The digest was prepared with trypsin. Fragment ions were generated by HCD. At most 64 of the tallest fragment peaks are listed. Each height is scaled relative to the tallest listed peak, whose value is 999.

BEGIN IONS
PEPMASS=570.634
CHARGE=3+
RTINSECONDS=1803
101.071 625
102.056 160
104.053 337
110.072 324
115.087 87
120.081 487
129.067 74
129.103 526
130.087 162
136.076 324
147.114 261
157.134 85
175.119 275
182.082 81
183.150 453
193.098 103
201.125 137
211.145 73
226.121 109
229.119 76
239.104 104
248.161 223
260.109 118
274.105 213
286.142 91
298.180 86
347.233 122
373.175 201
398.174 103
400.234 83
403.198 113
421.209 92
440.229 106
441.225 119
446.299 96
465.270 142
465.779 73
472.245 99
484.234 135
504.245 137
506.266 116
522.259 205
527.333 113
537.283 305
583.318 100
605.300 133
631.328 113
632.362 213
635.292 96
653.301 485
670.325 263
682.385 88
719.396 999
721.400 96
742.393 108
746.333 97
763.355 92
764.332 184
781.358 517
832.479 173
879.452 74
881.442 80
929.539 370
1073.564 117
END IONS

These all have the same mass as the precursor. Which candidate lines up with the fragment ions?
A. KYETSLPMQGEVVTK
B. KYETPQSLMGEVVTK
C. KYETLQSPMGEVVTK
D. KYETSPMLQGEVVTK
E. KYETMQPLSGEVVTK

E
Matched b and y ions by option: 7 for A, 7 for B, 7 for C, 7 for D and 13 for E.

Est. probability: 99%
Peak identities:
ion	m/z
immonium Q	101.07
immonium E	102.06
immonium M	104.05
y1-H2O	129.10
y1-NH3	130.09
immonium Y	136.08
y1	147.11
internal-PL-CO	183.15
internal-LS	201.13
internal-PL	211.15
internal-QP	226.12
internal-EV	229.12
y2	248.16
internal-MQ	260.11
internal-SGE	274.11
internal-GEV	286.14
y3	347.23
internal-SGEV	373.18
b3-H2O	403.20
b3	421.21
y4	446.30
y9++	465.27
b4-H2O	504.25
b4	522.26
y6	632.36
b5-H2O	635.29
b5	653.30
y7	719.40
b6-H2O	763.36
b6-NH3	764.33
b6	781.36
y8	832.48
y9	929.54